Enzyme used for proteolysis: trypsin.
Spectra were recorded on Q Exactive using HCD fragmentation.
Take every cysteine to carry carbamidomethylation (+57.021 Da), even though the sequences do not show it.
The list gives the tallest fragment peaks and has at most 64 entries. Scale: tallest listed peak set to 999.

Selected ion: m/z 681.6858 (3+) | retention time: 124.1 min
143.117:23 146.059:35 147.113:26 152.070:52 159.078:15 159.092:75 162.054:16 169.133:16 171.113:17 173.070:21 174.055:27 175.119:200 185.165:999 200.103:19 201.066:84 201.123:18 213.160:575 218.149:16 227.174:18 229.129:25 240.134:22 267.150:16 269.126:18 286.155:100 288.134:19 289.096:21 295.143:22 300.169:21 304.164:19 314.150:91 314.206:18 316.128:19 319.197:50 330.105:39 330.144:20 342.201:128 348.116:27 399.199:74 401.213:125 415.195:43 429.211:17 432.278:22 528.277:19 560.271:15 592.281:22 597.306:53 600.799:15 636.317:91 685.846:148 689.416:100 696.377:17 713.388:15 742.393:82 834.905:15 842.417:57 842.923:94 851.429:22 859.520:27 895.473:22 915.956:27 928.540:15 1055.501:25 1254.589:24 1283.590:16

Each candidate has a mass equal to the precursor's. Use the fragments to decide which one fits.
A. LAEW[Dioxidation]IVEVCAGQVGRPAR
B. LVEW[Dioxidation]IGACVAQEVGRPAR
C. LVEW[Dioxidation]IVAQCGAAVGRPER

Option C: LVEW[Dioxidation]IVAQCGAAVGRPER. Per candidate, the matched b and y ions number 1 for A, 8 for B and 12 for C.

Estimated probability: 90%
Peak identities: 143.12 internal VA-CO, 159.09 imm W, 171.11 internal VA, 175.12 y1, 185.17 a2, 200.10 internal AQ, 213.16 b2, 286.16 y2-H2O, 289.10 internal QC, 304.16 y2, 314.21 a3, 342.20 b3, 348.12 internal EW[Dioxidation], 401.21 y3, 560.27 b4, 592.28 y11-NH3^2, 597.31 y5-NH3, 600.80 y11^2, 636.32 y12^2, 685.85 y13^2, 696.38 y6-NH3, 742.39 y14^2, 842.42 y15-H2O^2, 842.92 y15-H2O^2 13C, 851.43 y15^2, 895.47 y9-NH3, 915.96 y16^2, 1055.50 y10-NH3, 1254.59 y12-NH3